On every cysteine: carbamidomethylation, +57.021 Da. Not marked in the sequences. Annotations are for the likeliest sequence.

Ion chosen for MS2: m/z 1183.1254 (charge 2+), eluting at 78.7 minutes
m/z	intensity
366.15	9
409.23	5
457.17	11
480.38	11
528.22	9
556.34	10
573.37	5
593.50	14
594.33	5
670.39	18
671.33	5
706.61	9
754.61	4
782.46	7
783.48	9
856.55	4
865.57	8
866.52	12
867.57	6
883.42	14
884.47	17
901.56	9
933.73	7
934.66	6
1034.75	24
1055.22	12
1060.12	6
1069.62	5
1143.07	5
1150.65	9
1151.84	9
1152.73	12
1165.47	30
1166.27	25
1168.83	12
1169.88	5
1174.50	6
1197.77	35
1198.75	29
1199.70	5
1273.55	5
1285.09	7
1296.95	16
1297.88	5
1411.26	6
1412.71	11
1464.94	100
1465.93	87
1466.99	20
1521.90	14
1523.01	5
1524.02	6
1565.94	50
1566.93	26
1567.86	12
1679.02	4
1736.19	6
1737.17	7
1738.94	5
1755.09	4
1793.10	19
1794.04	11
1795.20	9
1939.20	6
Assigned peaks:
409.23: y3
457.17: b4-NH3
480.38: y4
556.34: b5-NH3
573.37: b5
593.50: y5
594.33: y5 isotope
670.39: b7-NH3
671.33: b7-NH3 isotope
706.61: y6
782.46: b8-H2O
783.48: b8-NH3
883.42: b9-H2O
884.47: b9-NH3
901.56: b9
933.73: y8
1034.75: y9
1055.22: y20++
1069.62: b11
1150.65: b12-H2O
1168.83: b12
1169.88: b12 isotope
1197.77: y10
1198.75: y10 isotope
1296.95: y11
1297.88: y11 isotope
1464.94: y13
1465.93: y13 isotope
1565.94: y14
1566.93: y14 isotope
1679.02: y15
1736.19: y16
1737.17: y16 isotope
1755.09: b17-H2O
1793.10: y17
1794.04: y17 isotope
1939.20: b19-H2O
Rank 1: QQCGVGGLTPAVYTNLLLAYAR, 0.99
Mods: only the fixed ones
Share of listed intensity explained: 71%
Bond coverage: 14 of 21
Species: Trypanosoma brucei
Order not shown by the fragments: C3-V5, P10-A11, N15-L16, Y20-R22

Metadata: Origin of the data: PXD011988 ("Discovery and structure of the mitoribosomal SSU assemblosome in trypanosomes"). Organism: Trypanosoma brucei brucei TREU927. The sample: strain: TREU927; material: affinity-purified mitoribosomal small subunit assembly intermediate. The digesting enzyme was trypsin. Analysis was carried out on LTQ Orbitrap Elite. Fragment m/z values are accurate only to about 0.5.